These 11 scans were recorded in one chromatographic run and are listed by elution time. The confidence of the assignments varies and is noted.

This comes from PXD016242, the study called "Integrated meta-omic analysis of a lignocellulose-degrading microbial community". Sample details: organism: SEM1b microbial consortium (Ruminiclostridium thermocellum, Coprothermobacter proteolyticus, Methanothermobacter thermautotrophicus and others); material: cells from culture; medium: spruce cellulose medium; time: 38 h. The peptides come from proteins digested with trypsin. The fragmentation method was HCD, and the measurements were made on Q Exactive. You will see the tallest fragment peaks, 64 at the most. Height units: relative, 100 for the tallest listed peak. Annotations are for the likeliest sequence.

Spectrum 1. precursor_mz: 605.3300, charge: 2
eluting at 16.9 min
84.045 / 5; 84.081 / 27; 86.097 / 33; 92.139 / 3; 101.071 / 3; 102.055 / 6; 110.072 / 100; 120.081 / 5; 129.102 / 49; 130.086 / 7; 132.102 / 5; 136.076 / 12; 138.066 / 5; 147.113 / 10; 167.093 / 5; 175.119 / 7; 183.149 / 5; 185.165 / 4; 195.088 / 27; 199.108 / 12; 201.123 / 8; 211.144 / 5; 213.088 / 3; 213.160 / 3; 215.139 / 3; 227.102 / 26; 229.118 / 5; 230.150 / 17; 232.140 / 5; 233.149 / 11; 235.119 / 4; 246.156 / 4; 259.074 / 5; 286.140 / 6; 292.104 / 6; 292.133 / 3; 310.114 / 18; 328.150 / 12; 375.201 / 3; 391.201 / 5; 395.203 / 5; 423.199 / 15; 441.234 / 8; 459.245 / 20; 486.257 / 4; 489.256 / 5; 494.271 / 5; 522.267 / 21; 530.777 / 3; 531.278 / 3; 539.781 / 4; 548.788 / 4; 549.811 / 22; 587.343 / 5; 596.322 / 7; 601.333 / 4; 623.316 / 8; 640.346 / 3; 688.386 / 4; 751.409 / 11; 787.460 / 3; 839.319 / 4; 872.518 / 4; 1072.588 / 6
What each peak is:
132.102  y1
233.149  y2
459.245  y4
587.343  y5
688.386  y6
787.460  y7
1072.588  y10
195.088  b2
310.114  b3
423.199  b4
522.267  b5
623.316  b6
751.409  b7
489.256  b9++
539.781  b10++
215.139  y2-H2O
441.234  y4-H2O
292.104  b3-H2O
530.777  b10-H2O++
167.093  a2
395.203  a4
494.271  a5
596.322  p-H2O++
185.165  LV-CO internal
199.108  PE-CO internal
201.123  VT internal
213.160  LV internal
227.102  PE internal
229.118  DL internal
230.150  TK internal
286.140  GDL internal
328.150  PET internal
84.045  immonium E-H2O
84.081  immonium K-NH3
86.097  immonium L/I
102.055  immonium E
110.072  immonium H
531.278  b10-H2O++ isotope
Rank 1: HGDLVTKPETL
ID confidence: very strong
Monoisotopic mass: 1208.6401 Da; Precursor mass error: +4.4 ppm; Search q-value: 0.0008; Cleavage: one end was not made by the enzyme

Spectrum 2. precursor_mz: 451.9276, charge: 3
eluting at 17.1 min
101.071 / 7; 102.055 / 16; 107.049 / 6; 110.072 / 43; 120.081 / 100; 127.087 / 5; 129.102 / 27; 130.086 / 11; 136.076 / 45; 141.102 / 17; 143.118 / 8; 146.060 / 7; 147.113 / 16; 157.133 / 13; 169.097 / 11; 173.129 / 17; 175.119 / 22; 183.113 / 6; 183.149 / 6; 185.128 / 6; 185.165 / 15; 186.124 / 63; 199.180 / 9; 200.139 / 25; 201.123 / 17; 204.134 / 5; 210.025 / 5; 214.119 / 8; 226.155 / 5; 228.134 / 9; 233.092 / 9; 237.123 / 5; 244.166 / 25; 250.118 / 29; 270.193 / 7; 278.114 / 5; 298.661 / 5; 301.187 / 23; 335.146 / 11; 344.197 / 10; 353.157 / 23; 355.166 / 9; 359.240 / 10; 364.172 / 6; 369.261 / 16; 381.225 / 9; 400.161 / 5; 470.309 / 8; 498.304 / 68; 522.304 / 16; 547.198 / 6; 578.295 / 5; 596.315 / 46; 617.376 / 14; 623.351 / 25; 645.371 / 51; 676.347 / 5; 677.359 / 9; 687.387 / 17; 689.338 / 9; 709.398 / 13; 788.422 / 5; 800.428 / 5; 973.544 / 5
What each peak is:
147.113  y1
244.166  y2
381.225  y3
596.315  y5
298.661  y5++
709.398  y6
270.193  b2
369.261  b3
498.304  b4
645.371  b5
973.544  b8
129.102  y1-H2O
130.086  y1-NH3
226.155  y2-H2O
127.087  b2-NH3++
470.309  a4
617.376  a5
335.146  SQH-H2O internal
353.157  SQH internal
101.071  immonium Q
102.055  immonium E
110.072  immonium H
120.081  immonium F
Rank 1: R[Methyl]VVEFLSQHPK
ID confidence: strong
Monoisotopic mass: 1352.7565 Da; Precursor mass error: +3.3 ppm; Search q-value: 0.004

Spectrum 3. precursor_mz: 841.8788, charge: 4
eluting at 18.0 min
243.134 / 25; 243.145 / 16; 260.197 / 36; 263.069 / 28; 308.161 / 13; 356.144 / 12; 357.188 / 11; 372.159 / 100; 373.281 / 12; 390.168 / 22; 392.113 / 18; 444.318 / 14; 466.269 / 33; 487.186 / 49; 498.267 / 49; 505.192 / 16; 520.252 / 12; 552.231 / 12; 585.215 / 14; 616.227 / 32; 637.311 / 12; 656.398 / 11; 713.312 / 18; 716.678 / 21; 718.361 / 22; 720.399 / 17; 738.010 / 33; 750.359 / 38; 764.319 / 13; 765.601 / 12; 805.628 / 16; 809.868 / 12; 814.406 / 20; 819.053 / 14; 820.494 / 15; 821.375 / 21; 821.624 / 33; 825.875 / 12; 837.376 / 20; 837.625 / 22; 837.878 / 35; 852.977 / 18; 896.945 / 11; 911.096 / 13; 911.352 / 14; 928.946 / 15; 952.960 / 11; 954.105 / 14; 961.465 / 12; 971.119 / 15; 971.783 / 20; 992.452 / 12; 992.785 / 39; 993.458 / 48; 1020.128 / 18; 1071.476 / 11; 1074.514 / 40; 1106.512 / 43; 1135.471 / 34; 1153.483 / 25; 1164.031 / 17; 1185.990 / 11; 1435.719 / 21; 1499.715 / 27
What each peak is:
260.197  y2
373.281  y3
444.318  y4
498.267  y8++
637.311  y10++
1499.715  y12
750.359  y12++
814.406  y13++
928.946  y15++
993.458  y16++
1106.512  y18++
738.010  y18+++
911.096  y22+++
954.105  y23+++
992.452  y24+++
243.134  b2
390.168  b3
505.192  b4
911.352  b7
1153.483  b9
372.159  b3-H2O
487.186  b4-H2O
616.227  b5-H2O
1135.471  b9-H2O
825.875  p-CH4SO++++
837.376  p-H2O++++
837.625  p-NH3++++
243.145  NK internal
263.069  M[Oxidation]D internal
356.144  PEE internal
357.188  NKN internal
392.113  M[Oxidation]DE internal
520.252  YNKN internal
585.215  PEEND internal
713.312  PEENDK internal
837.878  p-NH3++++ isotope
992.785  y24+++ isotope
Rank 1: ELM[Oxidation]DEYNKNPEENDKPEYDMKM[Dioxidation]EALLK
ID confidence: weak
Close rivals: ELM[Oxidation]DEYNKNPEENDKPEYDM[Dioxidation]KMEALLK - weak

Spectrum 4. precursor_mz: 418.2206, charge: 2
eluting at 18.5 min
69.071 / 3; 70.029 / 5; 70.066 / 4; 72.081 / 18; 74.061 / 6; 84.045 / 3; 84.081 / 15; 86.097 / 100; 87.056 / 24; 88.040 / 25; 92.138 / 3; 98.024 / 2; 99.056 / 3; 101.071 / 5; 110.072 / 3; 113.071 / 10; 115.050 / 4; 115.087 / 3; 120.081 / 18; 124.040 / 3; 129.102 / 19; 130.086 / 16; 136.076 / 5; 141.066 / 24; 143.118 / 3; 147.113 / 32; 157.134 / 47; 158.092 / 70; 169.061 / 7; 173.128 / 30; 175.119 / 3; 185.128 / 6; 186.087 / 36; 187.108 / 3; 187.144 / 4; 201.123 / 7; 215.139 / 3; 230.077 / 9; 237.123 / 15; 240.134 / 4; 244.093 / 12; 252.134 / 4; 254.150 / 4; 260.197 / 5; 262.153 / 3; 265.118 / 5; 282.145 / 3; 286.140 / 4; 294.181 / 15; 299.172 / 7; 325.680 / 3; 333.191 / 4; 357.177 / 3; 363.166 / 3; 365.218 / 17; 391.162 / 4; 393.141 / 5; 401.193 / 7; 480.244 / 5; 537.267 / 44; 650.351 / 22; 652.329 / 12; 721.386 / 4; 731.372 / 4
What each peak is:
147.113  y1
294.181  y2
365.218  y3
480.244  y4
537.267  y5
650.351  y6
325.680  y6++
721.386  y7
186.087  b2
299.172  b3
129.102  y1-H2O
130.086  y1-NH3
169.061  b2-NH3
282.145  b3-NH3
87.056  a1
158.092  a2
157.134  AI-CO internal
185.128  AI internal
244.093  GDA internal
286.140  IGD internal
357.177  AIGD internal
391.162  GDAF internal
84.081  immonium K-NH3
86.097  immonium L/I
88.040  immonium D
120.081  immonium F
Rank 1: NAIGDAFK
ID confidence: very strong
Monoisotopic mass: 834.4236 Da; Precursor mass error: +3.7 ppm; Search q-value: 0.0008; Cleavage: one end was not made by the enzyme

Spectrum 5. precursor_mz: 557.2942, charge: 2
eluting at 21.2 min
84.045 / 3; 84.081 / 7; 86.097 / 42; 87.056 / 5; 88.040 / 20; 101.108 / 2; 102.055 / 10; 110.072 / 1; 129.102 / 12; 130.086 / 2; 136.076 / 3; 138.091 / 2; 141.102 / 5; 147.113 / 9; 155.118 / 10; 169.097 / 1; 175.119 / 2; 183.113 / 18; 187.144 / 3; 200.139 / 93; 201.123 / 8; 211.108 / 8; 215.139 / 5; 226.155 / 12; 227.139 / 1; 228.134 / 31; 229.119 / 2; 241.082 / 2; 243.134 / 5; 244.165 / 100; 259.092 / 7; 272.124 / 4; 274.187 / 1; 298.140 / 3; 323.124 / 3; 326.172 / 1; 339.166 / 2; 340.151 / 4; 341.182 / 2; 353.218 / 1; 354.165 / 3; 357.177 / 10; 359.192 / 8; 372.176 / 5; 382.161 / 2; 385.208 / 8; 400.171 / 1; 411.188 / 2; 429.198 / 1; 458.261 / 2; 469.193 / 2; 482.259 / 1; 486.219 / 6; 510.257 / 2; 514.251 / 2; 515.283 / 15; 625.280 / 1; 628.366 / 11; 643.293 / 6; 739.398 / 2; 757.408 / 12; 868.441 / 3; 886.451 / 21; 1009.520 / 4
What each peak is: none made
Rank 1: unassigned

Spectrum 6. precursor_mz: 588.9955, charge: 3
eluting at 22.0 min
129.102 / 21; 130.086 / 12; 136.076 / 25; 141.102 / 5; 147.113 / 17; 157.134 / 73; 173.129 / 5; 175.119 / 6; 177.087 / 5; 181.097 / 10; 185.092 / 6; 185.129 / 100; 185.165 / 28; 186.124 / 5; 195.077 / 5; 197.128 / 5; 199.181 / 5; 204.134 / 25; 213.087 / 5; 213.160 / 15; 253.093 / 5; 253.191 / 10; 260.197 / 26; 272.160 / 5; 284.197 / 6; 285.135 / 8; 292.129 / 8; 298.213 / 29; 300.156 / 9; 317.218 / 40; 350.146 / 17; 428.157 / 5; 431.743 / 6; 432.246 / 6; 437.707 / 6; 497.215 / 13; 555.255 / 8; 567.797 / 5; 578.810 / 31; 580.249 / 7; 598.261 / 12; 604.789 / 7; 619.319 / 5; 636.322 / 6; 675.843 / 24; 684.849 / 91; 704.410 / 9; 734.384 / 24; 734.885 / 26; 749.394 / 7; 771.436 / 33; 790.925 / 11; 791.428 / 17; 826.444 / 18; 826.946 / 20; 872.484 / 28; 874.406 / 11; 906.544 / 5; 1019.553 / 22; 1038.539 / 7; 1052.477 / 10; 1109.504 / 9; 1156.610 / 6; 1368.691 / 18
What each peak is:
147.113  y1
260.197  y2
432.246  y3
771.436  y6
872.484  y7
1019.553  y8
1156.610  y9
578.810  y9++
636.322  y10++
1368.691  y11
684.849  y11++
734.384  y12++
790.925  y13++
826.444  y14++
185.129  b2
298.213  b3
129.102  y1-H2O
130.086  y1-NH3
272.160  y4-NH3++
675.843  y11-H2O++
157.134  a2
185.092  PD-CO internal
185.165  IV-CO internal
197.128  VP internal
213.087  PD internal
213.160  IV internal
253.093  DH internal
284.197  AIV internal
285.135  HF internal
350.146  PDH internal
497.215  PDHF internal
598.261  PDHFT internal
734.885  y12++ isotope
791.428  y13++ isotope
826.946  y14++ isotope
Rank 1: IAIVPDHFTPNKD[Carbamidomethyl]IK
ID confidence: very weak
Close rivals: IALVPDHFTPNKD[Carbamidomethyl]IK - very weak; IAIVPDHFTPNK[Carbamidomethyl]DIK - very weak

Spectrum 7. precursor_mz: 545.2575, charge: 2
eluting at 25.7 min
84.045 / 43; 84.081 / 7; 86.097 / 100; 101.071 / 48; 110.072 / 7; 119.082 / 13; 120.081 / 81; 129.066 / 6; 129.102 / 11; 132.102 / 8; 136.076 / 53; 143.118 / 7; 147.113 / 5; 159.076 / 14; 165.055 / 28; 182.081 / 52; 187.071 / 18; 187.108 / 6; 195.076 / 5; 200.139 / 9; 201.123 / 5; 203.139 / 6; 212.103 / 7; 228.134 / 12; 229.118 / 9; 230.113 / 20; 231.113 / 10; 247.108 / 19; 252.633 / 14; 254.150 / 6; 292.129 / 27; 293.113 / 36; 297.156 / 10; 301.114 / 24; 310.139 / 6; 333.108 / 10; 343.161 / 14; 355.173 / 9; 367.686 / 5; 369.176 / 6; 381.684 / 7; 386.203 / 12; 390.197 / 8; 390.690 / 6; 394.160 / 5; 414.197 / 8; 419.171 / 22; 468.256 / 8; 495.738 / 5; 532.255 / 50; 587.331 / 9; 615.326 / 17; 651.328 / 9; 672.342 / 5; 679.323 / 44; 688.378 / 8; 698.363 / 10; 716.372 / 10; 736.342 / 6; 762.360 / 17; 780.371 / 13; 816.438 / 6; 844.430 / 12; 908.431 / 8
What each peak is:
182.081  y1
310.139  y2
419.171  b3
532.255  b4
679.323  b5
780.371  b6
390.690  b6++
908.431  b7
292.129  y2-H2O
293.113  y2-NH3
394.160  y3-NH3
355.173  b3-CH4SO
468.256  b4-CH4SO
615.326  b5-CH4SO
716.372  b6-CH4SO
762.360  b6-H2O
381.684  b6-H2O++
844.430  b7-CH4SO
651.328  a5
201.123  DL-CO internal
212.103  TQ-H2O internal
229.118  DL internal
230.113  TQ internal
84.045  immonium Q-NH3
86.097  immonium L/I
101.071  immonium Q
120.081  immonium F
136.076  immonium Y
Rank 1: RM[Oxidation]DLFTQY
ID confidence: very strong
Monoisotopic mass: 1088.4961 Da; Precursor mass error: +4.0 ppm; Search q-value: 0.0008; Cleavage: one end was not made by the enzyme

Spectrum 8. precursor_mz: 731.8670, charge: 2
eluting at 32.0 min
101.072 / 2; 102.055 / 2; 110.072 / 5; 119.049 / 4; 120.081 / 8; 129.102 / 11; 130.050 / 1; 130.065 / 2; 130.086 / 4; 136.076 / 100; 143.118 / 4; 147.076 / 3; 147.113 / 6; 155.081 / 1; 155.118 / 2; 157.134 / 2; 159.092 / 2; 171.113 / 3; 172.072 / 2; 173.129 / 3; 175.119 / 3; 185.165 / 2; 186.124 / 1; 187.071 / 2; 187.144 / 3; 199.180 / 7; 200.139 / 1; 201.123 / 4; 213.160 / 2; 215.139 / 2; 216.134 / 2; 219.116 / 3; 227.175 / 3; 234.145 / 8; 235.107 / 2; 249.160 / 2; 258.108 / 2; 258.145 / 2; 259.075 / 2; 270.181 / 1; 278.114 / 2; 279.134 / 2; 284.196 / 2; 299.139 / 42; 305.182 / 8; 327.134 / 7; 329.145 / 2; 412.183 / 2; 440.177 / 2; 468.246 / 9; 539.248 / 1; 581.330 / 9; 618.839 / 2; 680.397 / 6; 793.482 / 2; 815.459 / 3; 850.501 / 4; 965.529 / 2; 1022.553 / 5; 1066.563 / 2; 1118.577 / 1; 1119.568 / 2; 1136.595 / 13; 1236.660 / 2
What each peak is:
147.113  y1
234.145  y2
305.182  y3
468.246  y4
581.330  y5
680.397  y6
793.482  y7
850.501  y8
965.529  y9
1022.553  y10
1136.595  y11
327.134  b2
129.102  y1-H2O
130.086  y1-NH3
216.134  y2-H2O
1118.577  y11-H2O
1119.568  y11-NH3
299.139  a2
143.118  GL-CO internal
171.113  GL internal
172.072  NG internal
185.165  LV-CO internal
213.160  LV internal
235.107  YA internal
270.181  GLV internal
278.114  YN internal
136.076  immonium Y
Rank 1: YYNGN[Deamidated]GLVLYASK
ID confidence: very strong
Monoisotopic mass: 1461.7140 Da; Precursor mass error: +3.7 ppm; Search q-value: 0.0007

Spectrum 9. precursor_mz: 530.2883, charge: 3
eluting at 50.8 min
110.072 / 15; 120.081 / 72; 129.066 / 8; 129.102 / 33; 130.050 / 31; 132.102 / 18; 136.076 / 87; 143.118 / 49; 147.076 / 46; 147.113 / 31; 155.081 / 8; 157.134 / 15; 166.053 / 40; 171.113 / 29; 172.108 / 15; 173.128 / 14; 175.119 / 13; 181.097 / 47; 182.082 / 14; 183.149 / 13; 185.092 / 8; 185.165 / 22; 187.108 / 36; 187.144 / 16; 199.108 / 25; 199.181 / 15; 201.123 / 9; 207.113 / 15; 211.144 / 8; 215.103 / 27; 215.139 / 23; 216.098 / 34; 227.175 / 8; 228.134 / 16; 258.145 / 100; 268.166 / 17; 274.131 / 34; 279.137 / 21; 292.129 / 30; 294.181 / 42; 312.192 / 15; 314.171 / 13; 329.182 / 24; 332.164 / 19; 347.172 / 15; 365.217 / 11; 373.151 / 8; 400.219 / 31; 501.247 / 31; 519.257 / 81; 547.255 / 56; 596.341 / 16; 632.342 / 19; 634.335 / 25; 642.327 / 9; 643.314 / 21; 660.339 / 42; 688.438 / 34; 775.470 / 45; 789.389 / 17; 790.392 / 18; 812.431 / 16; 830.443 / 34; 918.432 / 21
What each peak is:
147.113  y1
519.257  y4
632.342  y5
830.443  y7
216.098  b2
329.182  b3
400.219  b4
547.255  b5
660.339  b6
129.102  y1-H2O
347.172  y2-H2O
501.247  y4-H2O
812.431  y7-H2O
596.341  b6-CH4SO
642.327  b6-H2O
643.314  b6-NH3
268.166  IPG internal
294.181  PTI-H2O internal
312.192  PTI internal
332.164  LAM[Oxidation] internal
373.151  PGW[Dioxidation] internal
Rank 1: TNLAM[Oxidation]LVPTIPGW[Dioxidation]K
ID confidence: strong
Monoisotopic mass: 1587.8331 Da; Precursor mass error: +6.3 ppm; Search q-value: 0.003

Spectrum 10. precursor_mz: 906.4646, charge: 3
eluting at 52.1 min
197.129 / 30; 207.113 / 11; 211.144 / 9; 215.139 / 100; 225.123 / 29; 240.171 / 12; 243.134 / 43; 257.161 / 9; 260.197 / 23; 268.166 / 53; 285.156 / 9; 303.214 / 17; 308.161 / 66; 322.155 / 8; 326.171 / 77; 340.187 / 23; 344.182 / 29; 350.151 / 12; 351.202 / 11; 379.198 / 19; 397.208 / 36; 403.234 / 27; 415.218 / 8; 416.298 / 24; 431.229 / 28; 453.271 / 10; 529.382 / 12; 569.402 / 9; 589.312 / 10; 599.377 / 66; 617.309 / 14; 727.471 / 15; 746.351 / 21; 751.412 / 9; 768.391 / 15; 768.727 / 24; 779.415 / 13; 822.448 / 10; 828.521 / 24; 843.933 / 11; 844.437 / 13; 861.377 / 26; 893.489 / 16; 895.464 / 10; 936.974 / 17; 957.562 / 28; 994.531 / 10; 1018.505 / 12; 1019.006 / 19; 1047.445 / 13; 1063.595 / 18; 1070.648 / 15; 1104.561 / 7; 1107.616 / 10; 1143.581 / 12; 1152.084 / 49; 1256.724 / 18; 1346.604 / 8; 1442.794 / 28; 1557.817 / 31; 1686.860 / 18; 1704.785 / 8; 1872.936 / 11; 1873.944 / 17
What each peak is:
260.197  y2
599.377  y5
727.471  y6
828.521  y7
957.562  y8
1070.648  y9
1256.724  y10
1442.794  y12
1557.817  y13
779.415  y13++
1686.860  y14
843.933  y14++
1872.936  y15
936.974  y15++
1018.505  y16++
1152.084  y19++
243.134  b2
344.182  b3
415.218  b4
1143.581  y19-NH3++
225.123  b2-H2O
326.171  b3-H2O
397.208  b4-H2O
215.139  a2
211.144  PL internal
268.166  PGL internal
322.155  YW-CO internal
340.187  PLE internal
350.151  YW internal
431.229  PGLY internal
453.271  PLEI internal
617.309  PGLYW internal
746.351  PGLYWE internal
844.437  y14++ isotope
1019.006  y16++ isotope
1873.944  y15 isotope
Rank 1: EITAPGLYWEN[Deamidated]GEWIETKPLEIK
ID confidence: very strong
Monoisotopic mass: 2716.3636 Da; Precursor mass error: +3.1 ppm; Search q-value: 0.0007

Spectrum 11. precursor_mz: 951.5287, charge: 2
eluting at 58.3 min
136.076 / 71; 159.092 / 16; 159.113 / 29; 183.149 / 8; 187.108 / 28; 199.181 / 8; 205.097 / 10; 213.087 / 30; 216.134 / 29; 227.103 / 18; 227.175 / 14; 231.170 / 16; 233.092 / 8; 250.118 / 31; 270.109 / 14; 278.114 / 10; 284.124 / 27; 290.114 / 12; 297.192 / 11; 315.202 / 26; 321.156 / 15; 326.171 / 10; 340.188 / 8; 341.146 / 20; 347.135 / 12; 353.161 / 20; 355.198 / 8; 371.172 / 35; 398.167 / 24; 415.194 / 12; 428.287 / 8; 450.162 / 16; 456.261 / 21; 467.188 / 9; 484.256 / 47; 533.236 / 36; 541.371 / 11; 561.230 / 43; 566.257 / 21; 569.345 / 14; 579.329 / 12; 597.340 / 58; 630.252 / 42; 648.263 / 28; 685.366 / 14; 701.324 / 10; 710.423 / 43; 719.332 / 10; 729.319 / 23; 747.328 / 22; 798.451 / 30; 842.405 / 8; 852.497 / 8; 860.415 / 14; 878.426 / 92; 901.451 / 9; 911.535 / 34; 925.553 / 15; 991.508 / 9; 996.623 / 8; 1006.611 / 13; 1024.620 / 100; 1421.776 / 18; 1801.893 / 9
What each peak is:
231.170  y2
878.426  y9
991.508  y10
216.134  b2
315.202  b3
685.366  b6
798.451  b7
911.535  b8
1024.620  b9
1421.776  b14
860.415  y9-H2O
297.192  b3-H2O
1006.611  b9-H2O
996.623  a9
278.114  GGY internal
284.124  PDA internal
326.171  IPD internal
341.146  PDAG internal
353.161  PSW-H2O internal
371.172  PSW internal
398.167  PDAGG internal
484.256  PSWI internal
561.230  PDAGGY internal
597.340  PSWIL internal
710.423  PSWILI internal
136.076  immonium Y
159.092  immonium W
Rank 1: SKVPSWILIPDAGGYSVL
ID confidence: strong
Monoisotopic mass: 1901.0299 Da; Precursor mass error: +6.8 ppm; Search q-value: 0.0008; Cleavage: one end was not made by the enzyme